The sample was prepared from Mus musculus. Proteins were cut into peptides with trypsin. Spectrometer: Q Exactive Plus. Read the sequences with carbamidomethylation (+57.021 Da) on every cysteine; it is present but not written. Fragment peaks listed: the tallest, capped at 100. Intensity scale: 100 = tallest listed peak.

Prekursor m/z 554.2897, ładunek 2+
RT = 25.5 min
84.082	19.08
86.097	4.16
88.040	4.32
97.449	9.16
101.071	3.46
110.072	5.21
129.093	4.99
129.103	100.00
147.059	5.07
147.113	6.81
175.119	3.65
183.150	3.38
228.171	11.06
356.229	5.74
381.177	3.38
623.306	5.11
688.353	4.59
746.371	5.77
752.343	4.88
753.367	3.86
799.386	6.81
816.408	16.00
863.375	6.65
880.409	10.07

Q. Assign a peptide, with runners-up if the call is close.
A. VKQELESM[+15.9949]K
Chance of being right: 99%
Also possible: none close

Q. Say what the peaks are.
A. y1-H2O at 129.103, immonium K-NH3 at 84.082, y7-CH4SO at 816.408, b2 at 228.171, y7 at 880.409, y1 at 147.113, y7-NH3 at 863.375, b3 at 356.229, y5 at 623.306, y6 at 752.343, y6-CH4SO at 688.353, immonium L/I at 86.097, immonium Q at 101.071, y3 at 381.177

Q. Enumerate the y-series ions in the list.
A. y1, y3, y5, y6 and y7.

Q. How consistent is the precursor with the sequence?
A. By calculation the m/z is 554.2894, which means an error of +0.6 ppm.

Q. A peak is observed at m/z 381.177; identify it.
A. m/z 381.177 is labelled y3, which refers to the last 3 residues (SMK), charge 1+.